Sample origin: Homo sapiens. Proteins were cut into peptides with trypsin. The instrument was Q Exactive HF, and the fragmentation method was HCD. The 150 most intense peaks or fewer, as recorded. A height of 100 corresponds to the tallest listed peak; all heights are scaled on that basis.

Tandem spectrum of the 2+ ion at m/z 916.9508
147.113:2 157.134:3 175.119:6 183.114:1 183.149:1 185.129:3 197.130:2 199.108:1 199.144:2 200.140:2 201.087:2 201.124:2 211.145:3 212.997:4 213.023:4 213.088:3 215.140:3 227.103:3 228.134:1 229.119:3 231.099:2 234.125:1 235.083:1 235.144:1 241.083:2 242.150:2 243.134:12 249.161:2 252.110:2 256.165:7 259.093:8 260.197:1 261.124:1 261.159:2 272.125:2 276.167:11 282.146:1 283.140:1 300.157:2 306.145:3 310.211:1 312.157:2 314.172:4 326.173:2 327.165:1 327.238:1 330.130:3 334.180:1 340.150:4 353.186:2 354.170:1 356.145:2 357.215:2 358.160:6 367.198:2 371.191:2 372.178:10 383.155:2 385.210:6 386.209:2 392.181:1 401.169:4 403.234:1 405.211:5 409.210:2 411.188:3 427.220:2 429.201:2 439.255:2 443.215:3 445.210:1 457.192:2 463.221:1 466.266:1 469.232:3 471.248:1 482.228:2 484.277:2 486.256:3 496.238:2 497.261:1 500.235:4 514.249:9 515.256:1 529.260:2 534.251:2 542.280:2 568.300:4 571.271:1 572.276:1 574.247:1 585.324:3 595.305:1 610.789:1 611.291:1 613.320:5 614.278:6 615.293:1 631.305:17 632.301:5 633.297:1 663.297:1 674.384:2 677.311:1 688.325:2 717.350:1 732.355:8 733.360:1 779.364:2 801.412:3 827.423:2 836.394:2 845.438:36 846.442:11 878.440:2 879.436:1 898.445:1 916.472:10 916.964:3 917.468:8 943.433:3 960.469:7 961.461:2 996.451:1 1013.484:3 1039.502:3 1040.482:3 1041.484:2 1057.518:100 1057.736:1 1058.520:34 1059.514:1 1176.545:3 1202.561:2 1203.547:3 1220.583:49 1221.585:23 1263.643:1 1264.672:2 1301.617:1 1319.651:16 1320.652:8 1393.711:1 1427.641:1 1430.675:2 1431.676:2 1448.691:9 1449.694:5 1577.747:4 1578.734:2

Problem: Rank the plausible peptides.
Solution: AALEEVYPDLTPEETR, probability 0.99

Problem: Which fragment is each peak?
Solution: internal AL-CO 157.134, y1 175.119, internal AL 185.129, internal LT-H2O 197.130, internal TP 199.108, internal EV-CO 201.124, internal PD 213.088, internal LT 215.140, internal PE 227.103, internal EV 229.119, internal ET 231.099, internal EE-H2O 241.083, internal LE 243.134, b3 256.165, internal EE 259.093, internal YP 261.124, y2 276.167, internal ALE 314.172, internal PDL 326.173, internal EEV-H2O 340.150, internal PEE 356.145, a4 357.215, internal EEV 358.160, b4-H2O 367.198, internal LEE 372.178, b4 385.210, b4 M+1 386.209, internal EVY 392.181, y3 405.211, internal PDLT 427.220, internal ALEE 443.215, internal TPEE 457.192, internal LEEV 471.248, a5 486.256, b5-H2O 496.238, b5 514.249, b5 M+1 515.256, y9^2+ 529.260, y4 534.251, a6 585.324, b6-H2O 595.305, y10^2+ 610.789, y10^2+ M+1 611.291, b6 613.320, y5-NH3 614.278, y5 631.305, y6 732.355, y6 M+1 733.360, y7-H2O 827.423, y7 845.438, y7 M+1 846.442, y8-NH3 943.433, y8 960.469, y9-H2O 1039.502, y9-NH3 1040.482, y9-NH3 M+1 1041.484, y9 1057.518, y9 M+1 1058.520, y9 M+2 1059.514, y10-H2O 1202.561, y10-NH3 1203.547, y10 1220.583, y10 M+1 1221.585, y11 1319.651, y11 M+1 1320.652, y12-H2O 1430.675, y12-NH3 1431.676, y12 1448.691, y12 M+1 1449.694, y13 1577.747

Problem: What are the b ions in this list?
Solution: b3, b4, b5 and b6.

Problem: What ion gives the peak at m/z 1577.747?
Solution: Ion: y13. m/z: 1577.747. Corresponds to the last 13 residues (EEVYPDLTPEETR), charge 1+.

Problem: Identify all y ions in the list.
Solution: y1, y2, y3, y4, y5, y6, y7, y8, y9, y10, y11, y12 and y13.

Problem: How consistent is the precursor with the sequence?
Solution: The deviation from the calculated m/z of 916.9493 is +1.7 ppm.